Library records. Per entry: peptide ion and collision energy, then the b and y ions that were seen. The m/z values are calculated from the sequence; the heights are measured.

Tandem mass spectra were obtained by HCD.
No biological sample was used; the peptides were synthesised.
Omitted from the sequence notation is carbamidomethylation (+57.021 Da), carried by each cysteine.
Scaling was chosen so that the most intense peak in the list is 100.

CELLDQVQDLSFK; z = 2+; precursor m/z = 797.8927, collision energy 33
147.113	100	y1
290.081	67	b2
294.181	10	y2
381.213	14	y3
403.165	52	b3
494.297	12	y4
516.249	4	b4
609.324	11	y5
737.383	13	y6
836.451	11	y7
964.510	13	y8
1079.537	36	y9
1192.621	18	y10
1305.705	12	y11

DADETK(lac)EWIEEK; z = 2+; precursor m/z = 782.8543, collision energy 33
147.113	50	y1
187.071	97	b2
276.155	56	y2
302.098	73	b3
405.198	60	y3
431.141	15	b4
517.264	5	y7(2+)
518.282	69	y4
532.189	8	b5
567.787	7	y8(2+)
704.361	84	y5
732.305	8	b6
833.404	100	y6
861.347	17	b7
1033.520	75	y7
1047.427	5	b8
1134.568	84	y8
1263.610	27	y9
1378.637	29	y10

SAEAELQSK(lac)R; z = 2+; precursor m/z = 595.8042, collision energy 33
159.076	65	b2
175.119	23	y1
288.119	44	b3
352.208	3	y5(2+)
359.156	16	b4
375.235	9	y2
462.267	57	y3
488.199	8	b5
590.326	78	y4
601.283	2	b6
703.410	100	y5
832.452	83	y6
903.489	98	y7
1032.532	42	y8
1103.569	2	y9

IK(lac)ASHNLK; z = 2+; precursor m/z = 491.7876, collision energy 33
147.113	100	y1
256.153	5	y4(2+)
260.197	7	y2
299.669	6	y5(2+)
314.207	15	b2
374.240	7	y3
385.245	7	b3
472.277	35	b4
598.331	19	y5
609.336	43	b5
836.462	9	b7

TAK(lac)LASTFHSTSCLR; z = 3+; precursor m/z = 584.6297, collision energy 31
173.092	53	b2
175.119	100	y1
279.168	1	b5(2+)
288.203	10	y2
373.208	69	b3
430.706	1	y7(2+)
486.292	13	b4
825.917	6	y14(2+)
860.404	4	y7